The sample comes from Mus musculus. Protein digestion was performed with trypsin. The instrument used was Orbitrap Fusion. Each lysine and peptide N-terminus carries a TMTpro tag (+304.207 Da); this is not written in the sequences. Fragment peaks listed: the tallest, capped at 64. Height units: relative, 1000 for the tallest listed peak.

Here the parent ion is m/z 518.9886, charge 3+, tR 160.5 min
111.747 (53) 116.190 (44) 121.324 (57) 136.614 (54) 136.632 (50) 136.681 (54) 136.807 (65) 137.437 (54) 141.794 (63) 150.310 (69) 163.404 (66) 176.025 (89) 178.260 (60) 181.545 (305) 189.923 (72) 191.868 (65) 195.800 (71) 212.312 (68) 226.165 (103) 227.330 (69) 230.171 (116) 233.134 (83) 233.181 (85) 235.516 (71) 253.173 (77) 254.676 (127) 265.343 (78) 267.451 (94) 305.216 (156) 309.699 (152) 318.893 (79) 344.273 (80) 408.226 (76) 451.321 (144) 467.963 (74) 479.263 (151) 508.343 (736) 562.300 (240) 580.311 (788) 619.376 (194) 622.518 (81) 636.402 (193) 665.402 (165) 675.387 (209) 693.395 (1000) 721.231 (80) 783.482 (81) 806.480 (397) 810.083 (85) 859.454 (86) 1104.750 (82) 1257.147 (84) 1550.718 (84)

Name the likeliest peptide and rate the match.
CATILLQGK
Estimated probability: 99%

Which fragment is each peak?
y_1 451.32; y_1++ 226.17; y_2 508.34; y_2++ 254.68; y_3 636.40; b_1 408.23; b_2 479.26; b_3 580.31; b_4 693.40; b_5 806.48; y_3-NH3 619.38; b_3-H2O 562.30; b_4-H2O 675.39; a_4 665.40; intact tag 305.22